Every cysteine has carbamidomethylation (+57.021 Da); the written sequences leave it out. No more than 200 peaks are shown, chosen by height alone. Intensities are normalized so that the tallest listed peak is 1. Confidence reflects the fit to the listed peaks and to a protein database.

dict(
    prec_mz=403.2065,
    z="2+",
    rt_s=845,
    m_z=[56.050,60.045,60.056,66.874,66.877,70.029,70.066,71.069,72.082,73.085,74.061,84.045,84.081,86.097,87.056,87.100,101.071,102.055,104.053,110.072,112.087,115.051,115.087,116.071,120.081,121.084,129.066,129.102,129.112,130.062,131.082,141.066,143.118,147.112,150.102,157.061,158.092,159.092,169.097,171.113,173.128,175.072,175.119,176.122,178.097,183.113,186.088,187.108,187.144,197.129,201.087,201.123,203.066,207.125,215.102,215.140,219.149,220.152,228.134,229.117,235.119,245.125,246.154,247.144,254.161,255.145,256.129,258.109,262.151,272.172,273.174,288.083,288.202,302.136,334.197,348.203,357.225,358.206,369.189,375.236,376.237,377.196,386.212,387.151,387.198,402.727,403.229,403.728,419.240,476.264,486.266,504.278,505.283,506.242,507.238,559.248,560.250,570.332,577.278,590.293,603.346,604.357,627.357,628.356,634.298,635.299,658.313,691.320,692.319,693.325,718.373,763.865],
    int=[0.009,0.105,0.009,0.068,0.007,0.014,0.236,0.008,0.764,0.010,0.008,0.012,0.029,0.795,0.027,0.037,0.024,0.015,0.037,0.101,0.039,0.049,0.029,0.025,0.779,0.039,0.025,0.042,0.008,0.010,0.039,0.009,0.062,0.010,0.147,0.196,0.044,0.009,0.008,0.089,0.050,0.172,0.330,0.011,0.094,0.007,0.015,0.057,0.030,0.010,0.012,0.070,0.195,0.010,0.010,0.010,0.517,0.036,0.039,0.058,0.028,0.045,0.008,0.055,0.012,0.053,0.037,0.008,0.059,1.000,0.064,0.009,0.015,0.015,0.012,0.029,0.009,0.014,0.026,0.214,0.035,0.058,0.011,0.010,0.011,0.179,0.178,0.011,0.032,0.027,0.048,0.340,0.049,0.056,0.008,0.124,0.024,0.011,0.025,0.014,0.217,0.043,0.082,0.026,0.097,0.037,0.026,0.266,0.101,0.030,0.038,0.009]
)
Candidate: SDVELSR
Reliability: high
Other possibilities: -
Modified residues: none
Formula: C32H56N10O14
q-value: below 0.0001
Interpreted peaks: y1 = 175.119, y2 = 262.151, y3 = 375.236, y4 = 504.278, y5 = 603.346, y6 = 718.373, b2 = 203.066, b3 = 302.136, y1-NH3 = 158.092, y2-NH3 = 245.125, y3-H2O = 357.225, y3-NH3 = 358.206, y4-H2O = 486.266, a1 = 60.045, a2 = 175.072, Imm-V = 72.082, Imm-E-H2O = 84.045, Imm-L/I = 86.097, Imm-E = 102.055, Imm-R-NH3 = 112.087, Imm-R = 129.112, Imm-V iso1 = 73.085, Imm-L/I iso1 = 87.100, y1 iso1 = 176.122, y3 iso1 = 376.237, y4 iso1 = 505.283

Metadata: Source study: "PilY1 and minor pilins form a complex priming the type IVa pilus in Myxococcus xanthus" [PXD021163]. The origin of the sample is Myxococcus xanthus DK 1622. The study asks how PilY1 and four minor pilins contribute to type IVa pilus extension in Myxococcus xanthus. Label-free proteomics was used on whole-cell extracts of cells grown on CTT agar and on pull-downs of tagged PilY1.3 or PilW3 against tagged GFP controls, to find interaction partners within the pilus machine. Conditions of this sample: strain: DK1622 derivative. Protease for the digest: trypsin. The peptides were measured on Q Exactive.